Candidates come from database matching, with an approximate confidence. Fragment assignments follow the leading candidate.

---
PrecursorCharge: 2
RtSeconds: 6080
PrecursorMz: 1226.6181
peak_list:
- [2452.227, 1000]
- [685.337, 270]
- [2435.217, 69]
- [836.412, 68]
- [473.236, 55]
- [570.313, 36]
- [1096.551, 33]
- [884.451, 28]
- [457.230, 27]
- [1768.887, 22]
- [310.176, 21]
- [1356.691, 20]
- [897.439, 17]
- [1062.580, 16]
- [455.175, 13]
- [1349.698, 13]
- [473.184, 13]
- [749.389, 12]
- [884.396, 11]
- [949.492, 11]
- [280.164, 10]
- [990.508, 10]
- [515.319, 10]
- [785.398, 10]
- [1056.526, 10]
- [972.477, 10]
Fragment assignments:
310.176 → y2
457.230 → b4
473.184 → internal-EDLD
473.236 → y3
570.313 → b5
685.337 → b6
749.389 → y5
836.412 → y6
884.451 → y14++
949.492 → y7
1062.580 → y8
1096.551 → b10
1356.691 → y10
2452.227 → precursor
Top candidate: LVEDLDPNTVMYLISYIYYK (very strong, 99%)
Precursor mass error: -2.7 ppm | Share of listed intensity explained: 89% | Bonds covered: 10 of 19 | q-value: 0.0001 | Residues the ladder does not order: L1-D4, P7-V10, M11-Y12, Y16-I17, Y19-K20

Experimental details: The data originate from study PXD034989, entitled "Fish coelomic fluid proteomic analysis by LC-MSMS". For digestion, trypsin was used. Measured on timsTOF Pro.